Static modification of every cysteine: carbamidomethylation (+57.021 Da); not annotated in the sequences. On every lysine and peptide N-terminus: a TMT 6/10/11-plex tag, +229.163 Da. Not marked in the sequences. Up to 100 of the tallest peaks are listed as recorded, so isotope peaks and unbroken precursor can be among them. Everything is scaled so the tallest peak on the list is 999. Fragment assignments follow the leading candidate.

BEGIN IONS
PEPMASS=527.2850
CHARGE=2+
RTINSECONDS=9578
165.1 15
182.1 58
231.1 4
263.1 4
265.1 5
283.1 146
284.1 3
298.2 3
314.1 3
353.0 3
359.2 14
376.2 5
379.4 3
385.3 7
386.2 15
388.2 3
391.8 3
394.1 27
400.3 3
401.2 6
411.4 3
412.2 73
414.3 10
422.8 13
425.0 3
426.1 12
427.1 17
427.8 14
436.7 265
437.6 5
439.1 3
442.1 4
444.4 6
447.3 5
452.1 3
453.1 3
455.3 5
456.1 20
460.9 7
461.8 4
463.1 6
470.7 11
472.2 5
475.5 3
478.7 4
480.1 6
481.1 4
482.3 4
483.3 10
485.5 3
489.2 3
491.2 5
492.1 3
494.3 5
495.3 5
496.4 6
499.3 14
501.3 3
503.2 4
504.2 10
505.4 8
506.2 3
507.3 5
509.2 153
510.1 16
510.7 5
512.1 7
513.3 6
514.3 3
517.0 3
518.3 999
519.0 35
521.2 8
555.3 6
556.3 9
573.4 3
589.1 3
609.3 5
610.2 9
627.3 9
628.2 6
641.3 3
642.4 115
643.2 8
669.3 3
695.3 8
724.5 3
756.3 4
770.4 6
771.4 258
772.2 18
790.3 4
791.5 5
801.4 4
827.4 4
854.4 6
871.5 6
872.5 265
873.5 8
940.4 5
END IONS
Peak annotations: {"182.1": "y1 +Y", "283.1": "y2 +T", "412.2": "y3 +E", "642.4": "b4", "771.4": "b5 +E", "872.5": "b6 +T", "394.1": "y3-H2O", "518.3": "precursor-H2O^2+", "519.0": "precursor-NH3^2+", "643.2": "b4 13C", "772.2": "b5 13C", "873.5": "b6 13C"}
Suggested sequence: ELGLETY (prob. 50%) or ELGIETY (prob. 50%)
Precursor neutral mass: 1052.555 Da

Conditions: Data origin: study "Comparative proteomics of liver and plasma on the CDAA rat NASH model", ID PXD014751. Sample species: Rattus norvegicus. Sample conditions: strain: Han Wistar (RjHan:WI); time: 12 weeks on diet; diet: CDAA and CSAA animals mixed in one TMT plex. Protein cleavage by trypsin. Setup: Orbitrap Fusion Lumos, CID. MS2 resolution: low (0.5 m/z tolerance).